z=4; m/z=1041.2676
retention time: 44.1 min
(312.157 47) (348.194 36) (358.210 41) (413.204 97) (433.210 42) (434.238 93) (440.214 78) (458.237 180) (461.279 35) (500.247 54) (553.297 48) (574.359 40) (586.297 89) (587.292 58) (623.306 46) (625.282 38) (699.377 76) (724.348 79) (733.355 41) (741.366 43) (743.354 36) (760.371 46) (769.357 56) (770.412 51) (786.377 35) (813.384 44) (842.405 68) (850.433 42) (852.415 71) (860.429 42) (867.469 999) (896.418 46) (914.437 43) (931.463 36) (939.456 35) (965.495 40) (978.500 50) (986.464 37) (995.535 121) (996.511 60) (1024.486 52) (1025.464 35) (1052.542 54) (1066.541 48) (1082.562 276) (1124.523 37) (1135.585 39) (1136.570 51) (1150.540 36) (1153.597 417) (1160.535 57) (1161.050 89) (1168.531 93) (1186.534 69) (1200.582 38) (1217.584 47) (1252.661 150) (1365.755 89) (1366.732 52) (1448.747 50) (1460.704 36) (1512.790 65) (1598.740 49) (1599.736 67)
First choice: YSLSYTAGAQGSPLSDPDVQITGNNIM[+15.9949]LVASQPALQGPER - 90%
Formula: C179H285N49O63S; Error: +2.1 ppm; Intensity explained: 70%; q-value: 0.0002; Precursor neutral mass: 4161.041 Da; Residues whose order the peaks leave open: Y1-A7, G8-A9, Q10-S12, P13-D16, P17-I26, G37-R40
Identified fragments: internal-PDV = 312.157, internal-PLSD = 413.204, b4-H2O = 433.210, y8(2+) = 434.238, internal-PDVQ = 440.214, y4 = 458.237, internal-PDVQI = 553.297, y5 = 586.297, internal-PLSDPD = 625.282, y6 = 699.377, y7 = 770.412, b7 = 786.377, y8-NH3 = 850.433, y8 = 867.469, b9-H2O = 896.418, b9 = 914.437, y9-NH3 = 978.500, y9 = 995.535, b10-H2O = 1024.486, b10-NH3 = 1025.464, y10 = 1082.562, y11-H2O = 1135.585, y11-NH3 = 1136.570, y11 = 1153.597, b12-H2O = 1168.531, b12 = 1186.534, y12 = 1252.661, y13 = 1365.755, y14 = 1512.790, b16 = 1598.740, b16 iso1 = 1599.736

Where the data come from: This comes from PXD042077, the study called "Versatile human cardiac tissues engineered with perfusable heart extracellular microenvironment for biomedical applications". Sample organism: Sus scrofa domesticus. Recorded for this sample: material: decellularized heart extracellular matrix hydrogel. Enzymatic digestion was performed using trypsin. Precursors were fragmented using HCD; instrument: Q Exactive HF.